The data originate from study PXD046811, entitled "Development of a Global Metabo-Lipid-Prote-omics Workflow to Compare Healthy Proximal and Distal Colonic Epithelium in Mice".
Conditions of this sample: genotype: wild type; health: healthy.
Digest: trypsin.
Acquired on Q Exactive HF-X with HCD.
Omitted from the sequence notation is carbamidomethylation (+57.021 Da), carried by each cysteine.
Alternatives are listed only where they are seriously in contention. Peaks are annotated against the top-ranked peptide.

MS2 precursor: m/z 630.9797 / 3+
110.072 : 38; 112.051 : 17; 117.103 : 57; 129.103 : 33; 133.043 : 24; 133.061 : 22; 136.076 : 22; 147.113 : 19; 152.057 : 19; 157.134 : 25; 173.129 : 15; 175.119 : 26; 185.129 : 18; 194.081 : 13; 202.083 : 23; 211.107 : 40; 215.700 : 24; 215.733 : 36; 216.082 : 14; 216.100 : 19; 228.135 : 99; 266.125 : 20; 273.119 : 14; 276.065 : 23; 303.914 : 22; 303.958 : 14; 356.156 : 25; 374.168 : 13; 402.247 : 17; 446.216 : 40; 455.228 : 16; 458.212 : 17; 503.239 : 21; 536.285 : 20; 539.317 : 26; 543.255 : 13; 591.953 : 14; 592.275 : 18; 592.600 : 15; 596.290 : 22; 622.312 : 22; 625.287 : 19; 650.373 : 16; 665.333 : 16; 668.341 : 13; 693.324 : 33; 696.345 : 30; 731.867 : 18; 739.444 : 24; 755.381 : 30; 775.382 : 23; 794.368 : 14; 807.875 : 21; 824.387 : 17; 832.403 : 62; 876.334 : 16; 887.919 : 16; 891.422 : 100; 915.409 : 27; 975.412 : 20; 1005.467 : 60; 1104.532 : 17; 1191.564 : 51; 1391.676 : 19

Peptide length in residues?
Number of residues: 17.

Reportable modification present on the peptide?
None to report.

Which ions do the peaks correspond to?
m/z 891.422: y7
m/z 228.135: b2
m/z 832.403: y15++
m/z 1005.467: y8
m/z 1191.564: y10
m/z 446.216: y7++
m/z 211.107: b2-NH3
m/z 129.103: y1-H2O
m/z 696.345: y12++
m/z 133.043: imm. C(cam)
m/z 775.382: y14++
m/z 202.083: internal NS
m/z 596.290: y10++
m/z 503.239: y8++
m/z 536.285: y4
m/z 147.113: y1
m/z 1391.676: y12
m/z 731.867: y13++
m/z 1104.532: y9
m/z 665.333: y5
m/z 887.919: y16-NH3++
m/z 273.119: internal NSA
m/z 794.368: y6
m/z 374.168: internal NSAT

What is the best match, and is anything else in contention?
VQNSATVSVNPEETCKK
Confidence in the match: very high, 99%

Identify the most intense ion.
m/z 891.422 is labelled y7, which refers to the last 7 residues (PEETCKK), charge 1+.